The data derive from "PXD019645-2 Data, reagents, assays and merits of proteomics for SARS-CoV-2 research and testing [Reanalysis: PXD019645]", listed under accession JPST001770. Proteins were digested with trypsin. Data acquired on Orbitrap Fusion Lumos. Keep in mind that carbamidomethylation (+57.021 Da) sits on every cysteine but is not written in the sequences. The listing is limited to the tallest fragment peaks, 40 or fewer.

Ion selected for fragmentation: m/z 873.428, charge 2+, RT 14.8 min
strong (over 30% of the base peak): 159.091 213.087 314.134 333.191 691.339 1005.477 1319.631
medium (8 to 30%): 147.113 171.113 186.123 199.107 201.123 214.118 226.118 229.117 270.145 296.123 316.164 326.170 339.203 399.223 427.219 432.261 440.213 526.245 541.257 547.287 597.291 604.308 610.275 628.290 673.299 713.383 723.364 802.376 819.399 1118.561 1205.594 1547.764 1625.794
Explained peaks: 147.113 (y1 +K); 333.191 (y2 +W); 432.261 (y3 +V); 547.287 (y4 +D); 604.308 (y5 +G); 691.339 (y6 +S); 819.399 (y7 +Q); 1005.477 (y8 +W); 1118.561 (y9 +L); 1205.594 (y10 +S); 1319.631 (y11 +N); 199.107 (b2 +TP); 314.134 (b3 +D); 427.219 (b4 +I); 541.257 (b5 +N); 628.290 (b6 +S); 316.164 (y2-NH3); 802.376 (y7-NH3); 296.123 (b3-H2O); 723.364 (b7-H2O); 171.113 (a2); 399.223 (a4); 201.123 (int. SL); 213.087 (int. PD); 229.117 (int. DI); 326.170 (int. PDI); 440.213 (int. PDIN); 159.091 (imm(W))
Interpretation: TPDINSLWQSGDVWK
Certainty: firm, 99%
Formula: C79H116N20O25 | Theoretical neutral mass: 1744.8420 Da | Bond coverage: 13 of 14 | Measured neutral mass: 1744.841 Da | Residues whose order the peaks leave open: T1-P2